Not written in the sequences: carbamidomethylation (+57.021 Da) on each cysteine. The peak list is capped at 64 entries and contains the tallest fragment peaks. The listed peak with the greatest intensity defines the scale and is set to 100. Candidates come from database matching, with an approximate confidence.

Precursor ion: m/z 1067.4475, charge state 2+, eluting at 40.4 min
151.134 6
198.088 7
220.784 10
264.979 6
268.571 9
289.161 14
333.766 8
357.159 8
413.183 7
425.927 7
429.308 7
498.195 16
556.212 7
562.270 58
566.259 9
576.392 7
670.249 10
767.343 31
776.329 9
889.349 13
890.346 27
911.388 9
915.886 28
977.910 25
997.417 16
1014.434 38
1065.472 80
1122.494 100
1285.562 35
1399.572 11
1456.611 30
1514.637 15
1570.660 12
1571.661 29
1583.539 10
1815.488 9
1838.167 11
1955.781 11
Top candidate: (ac)-M(ox)GGPYGGGNYGPGGSGGSGGYGGR
Conf.: 0.90
Alternative assignments: none
Calculated monoisotopic mass: 2132.8606 Da | Protein's organism: Homo sapiens | Precursor neutral mass: 2132.880 Da | Order not fixed by the main ion series: M1-G3, P4-Y5, P12-G13, G14-S15, G16-S18, G19-Y21, G22-R24
Assignments:
289.161 y3+
566.259 y6+
767.343 y9+
911.388 y11+
915.886 y21++
1065.472 y13+
1122.494 y14+
1285.562 y15+
1399.572 y16+
1456.611 y17+
1570.660 y19+

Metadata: Taxonomy: Homo sapiens. The study asks how much of the proteome change seen in cell-cycle-arrested human NB4 myeloid leukemia cells reflects arrest-specific stress rather than normal cell cycle regulation. Cells were arrested in G0/G1 by serum starvation, in S phase by hydroxyurea or in G2 by the CDK1 inhibitor RO-3306, in triplicate. Label-free proteomes were compared with each other and with an earlier elutriation dataset. Method used for fragmentation: HCD.